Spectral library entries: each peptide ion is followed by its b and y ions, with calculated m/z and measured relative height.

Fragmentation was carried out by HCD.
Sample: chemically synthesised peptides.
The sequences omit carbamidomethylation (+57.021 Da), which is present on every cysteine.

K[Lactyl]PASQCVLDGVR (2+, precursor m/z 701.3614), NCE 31
175.119  93 <y1>
274.187  8 <y2>
298.176  60 <b2>
329.698  2 <y6++>
331.209  63 <y3>
369.213  100 <b3>
446.236  19 <y4>
456.245  14 <b4>
559.320  30 <y5>
584.304  3 <b5>
658.388  39 <y6>
946.477  1 <y8>
1128.535  2 <b10>

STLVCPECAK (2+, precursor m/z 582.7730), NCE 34
147.113  16 <y1>
189.087  18 <b2>
218.150  5 <y2>
302.171  22 <b3>
302.642  1 <y5++>
378.181  26 <y3>
382.657  12 <y6++>
401.239  6 <b4>
432.191  2 <y7++>
507.223  9 <y4>
561.270  4 <b5>
604.276  100 <y5>
764.307  97 <y6>
863.375  48 <y7>
976.459  16 <y8>
1077.507  1 <y9>

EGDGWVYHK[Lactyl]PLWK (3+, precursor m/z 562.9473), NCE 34
147.113  100 <y1>
333.192  76 <y2>
440.756  92 <y6++>
522.287  53 <y7++>
543.329  83 <y4>
571.821  41 <y8++>
743.445  46 <y5>
880.504  20 <y6>
1043.567  32 <y7>

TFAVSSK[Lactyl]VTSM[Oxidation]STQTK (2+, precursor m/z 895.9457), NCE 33
147.113  6 <y1>
248.160  11 <y2>
249.123  78 <b2>
320.160  100 <b3>
376.219  6 <y3>
419.229  9 <b4>
477.267  11 <y4>
506.261  3 <b5>
564.299  16 <y5>
711.334  6 <y6>
793.409  3 <b7>
798.366  18 <y7>
899.414  45 <y8>
998.482  33 <y9>
1198.598  10 <y10>
1285.630  15 <y11>
1372.662  44 <y12>
1471.731  4 <y13>
1542.768  5 <y14>

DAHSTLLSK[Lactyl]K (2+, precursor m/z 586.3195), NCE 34
147.113  48 <y1>
187.071  4 <b2>
313.151  2 <b6++>
324.130  67 <b3>
347.229  37 <y2>
411.162  21 <b4>
434.261  55 <y3>
493.287  67 <y8++>
512.210  13 <b5>
528.806  9 <y9++>
547.345  26 <y4>
625.294  22 <b6>
660.429  17 <y5>
738.378  18 <b7>
761.477  40 <y6>
825.410  10 <b8>
848.509  100 <y7>
985.568  9 <y8>

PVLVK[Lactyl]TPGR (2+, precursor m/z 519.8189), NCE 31
175.119  53 <y1>
197.128  88 <b2>
232.140  3 <y2>
310.213  36 <b3>
329.193  12 <y3>
409.281  5 <b4>
421.758  3 <y7++>
430.241  14 <y4>
609.397  2 <b5>
630.357  57 <y5>
729.425  53 <y6>
807.497  6 <b7>
842.509  100 <y7>
941.578  20 <y8>

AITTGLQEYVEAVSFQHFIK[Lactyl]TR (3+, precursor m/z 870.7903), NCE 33
175.119  25 <y1>
185.128  43 <b2>
276.167  12 <y2>
286.176  15 <b3>
437.251  7 <y6++>
444.245  9 <b5>
476.283  27 <y3>
501.280  3 <y7++>
557.329  3 <b6>
574.814  4 <y8++>
589.367  19 <y4>
618.330  14 <y9++>
667.864  7 <y10++>
703.383  19 <y11++>
736.435  34 <y5>
767.904  21 <y12++>
817.438  30 <y13++>
873.494  50 <y6>
898.970  28 <y14++>
963.491  23 <y15++>
1001.553  32 <y7>
1027.521  14 <y16++>
1076.562  5 <b10>
1084.063  5 <y17++>
1112.573  12 <y18++>
1148.621  27 <y8>
1163.097  7 <y19++>
1213.621  10 <y20++>
1218.626  10 <b21++>
1235.653  100 <y9>
1334.722  36 <y10>
1405.759  39 <y11>
1534.801  47 <y12>
1633.870  20 <y13>
1796.933  10 <y14>
1925.976  4 <y15>

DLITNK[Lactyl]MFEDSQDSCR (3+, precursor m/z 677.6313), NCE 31
175.119  65 <y1>
229.118  100 <b2>
342.202  36 <b3>
379.208  15 <b6++>
443.250  9 <b4>
537.209  3 <y4>
637.742  2 <y10++>
757.409  50 <b6>
888.450  12 <b7>
928.888  1 <b15++>
958.430  3 <y15++>
1035.518  1 <b8>
1164.561  1 <b9>

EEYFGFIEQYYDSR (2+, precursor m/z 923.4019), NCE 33
175.119  28 <y1>
259.092  74 <b2>
262.151  73 <y2>
377.178  7 <y3>
422.156  11 <b3>
540.241  9 <y4>
626.246  9 <b5>
703.305  22 <y5>
831.363  29 <y6>
960.406  63 <y7>
1073.490  68 <y8>
1220.558  36 <y9>
1277.580  100 <y10>
1424.648  36 <y11>

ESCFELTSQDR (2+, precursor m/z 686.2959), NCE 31
175.119  34 <y1>
217.082  8 <b2>
290.146  10 <y2>
303.646  1 <y5++>
360.188  1 <y6++>
377.113  17 <b3>
418.204  11 <y3>
498.243  1 <y8++>
505.237  58 <y4>
524.181  4 <b4>
578.259  3 <y9++>
606.284  100 <y5>
621.775  1 <y10++>
653.224  3 <b5>
719.368  89 <y6>
766.308  1 <b6>
848.411  86 <y7>
867.355  1 <b7>
954.387  1 <b8>
995.479  60 <y8>
1155.510  11 <y9>
1242.542  2 <y10>